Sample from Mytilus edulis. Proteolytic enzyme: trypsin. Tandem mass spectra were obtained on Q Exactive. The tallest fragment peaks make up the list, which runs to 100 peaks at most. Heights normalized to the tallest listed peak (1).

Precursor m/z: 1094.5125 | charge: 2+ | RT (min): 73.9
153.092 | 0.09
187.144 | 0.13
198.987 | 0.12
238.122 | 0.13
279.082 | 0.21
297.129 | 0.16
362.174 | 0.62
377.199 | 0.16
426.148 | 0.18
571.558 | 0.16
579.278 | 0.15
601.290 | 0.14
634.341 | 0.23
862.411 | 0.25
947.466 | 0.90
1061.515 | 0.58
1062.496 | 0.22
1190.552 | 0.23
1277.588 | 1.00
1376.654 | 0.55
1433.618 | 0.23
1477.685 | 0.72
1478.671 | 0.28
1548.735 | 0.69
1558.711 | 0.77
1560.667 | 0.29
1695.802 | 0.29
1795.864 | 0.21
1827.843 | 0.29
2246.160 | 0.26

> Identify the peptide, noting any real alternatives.
TLM[Oxidation]MFATVSENPSEKETEK (confidence 98%)

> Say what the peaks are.
1277.588 is y_11, 947.466 is y_8, 1477.685 is y_13, 1548.735 is y_14, 362.174 is b_3, 1061.515 is y_9, 1376.654 is y_12, 1695.802 is y_15, 634.341 is y_5, 1190.552 is y_10, 279.082 is internal M[Oxidation]M, 426.148 is internal M[Oxidation]MF, 377.199 is y_3, 187.144 is a_2

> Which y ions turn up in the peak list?
y3, y5, y8, y9, y10, y11, y12, y13, y14 and y15.

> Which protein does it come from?
LRP chaperone MESD,LDLR chaperone boca (MEDL_36422, A0A8S3SQF4), residues 107 to 125 (not unique: other genes encoding it, 1).

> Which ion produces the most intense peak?
The peak at m/z 1277.588 is the ion y_11, which here means the last 11 residues (SENPSEKETEK), charge 1+.